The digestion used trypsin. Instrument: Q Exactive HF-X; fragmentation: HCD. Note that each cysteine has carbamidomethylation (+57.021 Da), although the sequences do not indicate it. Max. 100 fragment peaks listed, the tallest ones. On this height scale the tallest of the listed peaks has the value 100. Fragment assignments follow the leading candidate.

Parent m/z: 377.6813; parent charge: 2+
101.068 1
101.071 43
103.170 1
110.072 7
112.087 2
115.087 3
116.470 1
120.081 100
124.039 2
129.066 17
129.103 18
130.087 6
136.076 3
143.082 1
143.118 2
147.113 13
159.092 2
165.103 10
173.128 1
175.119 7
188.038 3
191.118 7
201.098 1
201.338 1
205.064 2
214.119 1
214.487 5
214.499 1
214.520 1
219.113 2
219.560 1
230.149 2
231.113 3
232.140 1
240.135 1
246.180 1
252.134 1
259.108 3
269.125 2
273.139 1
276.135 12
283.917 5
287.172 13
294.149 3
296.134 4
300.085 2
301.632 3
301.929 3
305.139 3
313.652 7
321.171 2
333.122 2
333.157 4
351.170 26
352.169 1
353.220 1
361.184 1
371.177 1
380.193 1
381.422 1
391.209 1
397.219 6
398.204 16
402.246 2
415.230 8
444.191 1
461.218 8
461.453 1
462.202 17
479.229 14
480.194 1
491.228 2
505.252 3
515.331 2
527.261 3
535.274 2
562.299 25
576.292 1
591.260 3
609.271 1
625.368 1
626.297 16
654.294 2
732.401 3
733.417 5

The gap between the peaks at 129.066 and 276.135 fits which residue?
Difference 147.069, in line with phenylalanine (F) (residue mass 147.068).

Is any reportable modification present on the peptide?
Yes. To report: oxidation on M6.

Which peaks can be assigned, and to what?
a2 = 101.07, immonium F = 120.08, b2 = 129.07, y1-H2O = 129.10, y1-NH3 = 130.09, y1 = 147.11, internal-AF-CO = 191.12, internal-GM[Oxidation] = 205.06, internal-AF = 219.11, y2-CH4SO = 230.15, b3 = 276.14, y3-CH4SO = 287.17, y2 = 294.15, y5-NH3^2 = 305.14, y5^2 = 313.65, internal-QGM[Oxidation] = 333.12, y3-H2O = 333.16, y3 = 351.17, y4-CH4SO = 415.23, b5-NH3 = 444.19, b5 = 461.22, y4-NH3 = 462.20, y4 = 479.23, internal-FQGM[Oxidation] = 480.19, y5-CH4SO = 562.30, y5-NH3 = 609.27, y5 = 626.30

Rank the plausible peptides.
GAFQGM[Oxidation]K [almost certain]

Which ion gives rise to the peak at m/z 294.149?
Identity of m/z 294.149: y2 - the last 2 residues (MK), charge 1+.

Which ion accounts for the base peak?
m/z 120.081 is identified as immonium F, representing the immonium ion of phenylalanine.

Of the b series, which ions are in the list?
b2, b3 and b5.